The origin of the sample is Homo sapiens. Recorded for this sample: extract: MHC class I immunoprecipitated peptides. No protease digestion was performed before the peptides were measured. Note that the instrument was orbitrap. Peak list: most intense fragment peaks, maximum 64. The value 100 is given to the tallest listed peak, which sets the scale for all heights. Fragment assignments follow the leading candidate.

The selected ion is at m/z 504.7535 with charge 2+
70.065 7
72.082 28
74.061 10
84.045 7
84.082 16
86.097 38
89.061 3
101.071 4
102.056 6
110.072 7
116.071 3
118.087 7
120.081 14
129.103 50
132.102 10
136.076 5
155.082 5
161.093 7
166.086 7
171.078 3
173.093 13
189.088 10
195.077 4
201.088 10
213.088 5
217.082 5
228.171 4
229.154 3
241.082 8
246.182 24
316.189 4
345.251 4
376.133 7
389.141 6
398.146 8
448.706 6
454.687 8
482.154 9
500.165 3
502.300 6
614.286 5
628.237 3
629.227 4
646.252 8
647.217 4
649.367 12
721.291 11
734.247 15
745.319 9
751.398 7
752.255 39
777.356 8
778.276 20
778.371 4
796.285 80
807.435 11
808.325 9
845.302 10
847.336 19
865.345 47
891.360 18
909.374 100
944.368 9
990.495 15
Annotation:
118.087: y1
246.182: y2
345.251: y3
751.398: y7
228.171: y2-H2O
229.154: y2-NH3
241.082: b2-NH3
500.165: b5-NH3
646.252: b6-H2O
745.319: b7-H2O
101.071: a1
72.082: imm(V)
84.045: imm(E-H2O)
84.082: imm(K-NH3)
102.056: imm(E)
120.081: imm(F)
Top candidate: QEDGSFVKV
ID confidence: 0.90
Also possible: none found
Mods: none
Elemental formula: C44H69N11O16
Precursor error: +0.1 ppm
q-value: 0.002
Species: Homo sapiens
Observed mass: 1007.492 Da
Residues whose order the peaks leave open: Q1-E2, D3-F6